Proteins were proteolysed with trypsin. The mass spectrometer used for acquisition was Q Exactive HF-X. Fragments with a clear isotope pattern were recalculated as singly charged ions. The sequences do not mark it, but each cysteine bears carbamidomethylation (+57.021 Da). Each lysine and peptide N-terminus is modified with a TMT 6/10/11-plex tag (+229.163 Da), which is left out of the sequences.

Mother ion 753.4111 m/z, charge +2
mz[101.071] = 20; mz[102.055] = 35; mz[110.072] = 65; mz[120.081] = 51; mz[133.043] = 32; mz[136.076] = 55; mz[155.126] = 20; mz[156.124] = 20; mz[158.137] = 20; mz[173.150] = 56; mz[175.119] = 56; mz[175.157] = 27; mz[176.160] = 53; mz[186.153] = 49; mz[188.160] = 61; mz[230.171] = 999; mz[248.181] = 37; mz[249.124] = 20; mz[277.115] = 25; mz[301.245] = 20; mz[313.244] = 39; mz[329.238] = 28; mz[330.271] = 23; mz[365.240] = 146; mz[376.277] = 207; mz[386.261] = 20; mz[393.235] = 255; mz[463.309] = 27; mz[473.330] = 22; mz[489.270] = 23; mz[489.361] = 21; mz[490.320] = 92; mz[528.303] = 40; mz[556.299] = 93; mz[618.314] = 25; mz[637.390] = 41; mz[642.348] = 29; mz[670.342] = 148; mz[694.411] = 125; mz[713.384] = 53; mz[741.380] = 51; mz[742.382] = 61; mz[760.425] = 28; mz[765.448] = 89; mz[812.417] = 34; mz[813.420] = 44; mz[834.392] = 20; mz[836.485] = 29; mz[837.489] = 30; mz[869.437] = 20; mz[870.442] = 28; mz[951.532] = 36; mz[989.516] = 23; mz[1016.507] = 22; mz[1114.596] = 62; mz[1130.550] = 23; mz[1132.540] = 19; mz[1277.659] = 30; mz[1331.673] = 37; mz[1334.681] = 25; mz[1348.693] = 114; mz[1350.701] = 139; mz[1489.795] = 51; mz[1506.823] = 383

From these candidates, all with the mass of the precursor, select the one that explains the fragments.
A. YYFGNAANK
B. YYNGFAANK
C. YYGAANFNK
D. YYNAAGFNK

D, peptide YYNAAGFNK. Matched b and y ions by option: 6 for A, 8 for B, 8 for C and 14 for D.

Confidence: high
Ions assigned:
tag ion 230.171
b1 393.235
y1 376.277
b3 670.342
a1 365.240
y4 694.411
b2 556.299
y2 490.320
y5 765.448
Imm-Y 136.076
a4 713.384
b4 741.380
Imm-F 120.081
y3 637.390
a2 528.303
b5 812.417
y6 isotope 837.489
a3 642.348
y6 836.485
b8 1130.550
b7 1016.507
b6 869.437